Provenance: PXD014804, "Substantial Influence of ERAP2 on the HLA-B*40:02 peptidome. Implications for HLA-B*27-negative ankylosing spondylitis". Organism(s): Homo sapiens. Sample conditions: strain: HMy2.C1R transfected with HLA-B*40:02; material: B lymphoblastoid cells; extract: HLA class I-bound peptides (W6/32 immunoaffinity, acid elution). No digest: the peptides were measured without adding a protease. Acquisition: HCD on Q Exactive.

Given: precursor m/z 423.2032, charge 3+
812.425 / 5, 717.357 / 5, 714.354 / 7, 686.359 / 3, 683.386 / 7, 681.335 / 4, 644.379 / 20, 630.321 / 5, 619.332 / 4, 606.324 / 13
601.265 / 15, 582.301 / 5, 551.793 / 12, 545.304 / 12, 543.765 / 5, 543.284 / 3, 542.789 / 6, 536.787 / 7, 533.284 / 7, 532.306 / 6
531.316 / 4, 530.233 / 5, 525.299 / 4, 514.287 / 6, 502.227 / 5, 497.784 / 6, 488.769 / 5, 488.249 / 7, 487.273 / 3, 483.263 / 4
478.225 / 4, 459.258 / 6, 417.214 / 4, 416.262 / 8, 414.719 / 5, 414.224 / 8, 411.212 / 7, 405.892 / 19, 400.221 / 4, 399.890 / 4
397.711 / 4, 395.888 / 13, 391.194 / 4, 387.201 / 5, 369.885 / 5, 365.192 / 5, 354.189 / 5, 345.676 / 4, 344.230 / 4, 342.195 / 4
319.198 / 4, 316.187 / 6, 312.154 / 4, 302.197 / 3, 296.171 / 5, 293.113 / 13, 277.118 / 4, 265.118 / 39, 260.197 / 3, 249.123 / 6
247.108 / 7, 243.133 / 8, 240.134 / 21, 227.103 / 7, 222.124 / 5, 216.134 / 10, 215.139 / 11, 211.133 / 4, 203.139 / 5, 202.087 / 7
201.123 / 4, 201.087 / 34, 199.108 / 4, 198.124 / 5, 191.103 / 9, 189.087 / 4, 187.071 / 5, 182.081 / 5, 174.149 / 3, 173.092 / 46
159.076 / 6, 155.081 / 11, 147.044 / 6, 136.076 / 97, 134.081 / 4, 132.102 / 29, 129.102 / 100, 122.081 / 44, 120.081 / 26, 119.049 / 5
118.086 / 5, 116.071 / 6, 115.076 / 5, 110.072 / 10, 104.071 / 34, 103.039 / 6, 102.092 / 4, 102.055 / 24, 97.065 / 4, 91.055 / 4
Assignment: YEYEGGHIKTA
Confidence: 99%
Modified residues: none
Chemical formula: C57H82N14O19
Monoisotopic mass: 1266.5881 Da
Backbone bonds with an ion: 5 of 10
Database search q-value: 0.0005
Protein: M-phase inducer phosphatase 2 (CDC25B, P30305)
Protein positions: 444-454
Residues the ladder does not order: Y1-E2, G5-I8, T10-A11
Peak annotations:
191.103: y2 +TA
319.198: y3 +K
683.386: y7
342.195: y7++
812.425: y8 +E
488.249: y9++ +Y
293.113: b2 +YE
173.092: y2-H2O
397.711: y8-H2O++
543.765: y10-H2O++
265.118: a2
365.192: internal GGHI
102.055: E immonium
110.072: H immonium
136.076: Y immonium